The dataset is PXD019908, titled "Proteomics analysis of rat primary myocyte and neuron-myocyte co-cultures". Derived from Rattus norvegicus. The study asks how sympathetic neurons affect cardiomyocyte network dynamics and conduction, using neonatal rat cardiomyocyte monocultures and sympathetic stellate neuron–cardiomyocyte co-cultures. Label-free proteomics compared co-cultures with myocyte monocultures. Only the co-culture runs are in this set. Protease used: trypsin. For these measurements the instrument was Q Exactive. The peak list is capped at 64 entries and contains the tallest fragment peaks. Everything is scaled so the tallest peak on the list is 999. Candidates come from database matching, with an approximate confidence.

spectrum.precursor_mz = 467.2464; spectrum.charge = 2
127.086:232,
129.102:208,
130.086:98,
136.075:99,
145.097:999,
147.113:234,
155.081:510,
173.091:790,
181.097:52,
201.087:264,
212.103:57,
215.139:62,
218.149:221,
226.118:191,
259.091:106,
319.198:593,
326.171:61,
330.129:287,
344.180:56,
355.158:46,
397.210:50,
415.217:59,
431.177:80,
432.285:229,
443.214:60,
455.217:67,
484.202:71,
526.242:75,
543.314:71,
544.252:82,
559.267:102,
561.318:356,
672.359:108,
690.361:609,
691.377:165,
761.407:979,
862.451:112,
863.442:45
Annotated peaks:
m/z 147.113: y(1)
m/z 761.407: y(7)
m/z 862.451: y(8)
m/z 173.091: b(2)
m/z 559.267: b(6)
m/z 672.359: b(7)
m/z 129.102: y(1)-H2O
m/z 130.086: y(1)-NH3
m/z 155.081: b(2)-H2O
m/z 145.097: a(2)
Likeliest peptide: ATESGILDK
Est. probability: 0.99
PTMs: none | Chemical formula: C39H68N10O16 | Calculated monoisotopic mass: 932.4815 Da | Precursor mass error: -3.5 ppm | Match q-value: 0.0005 | Taxon: Rattus norvegicus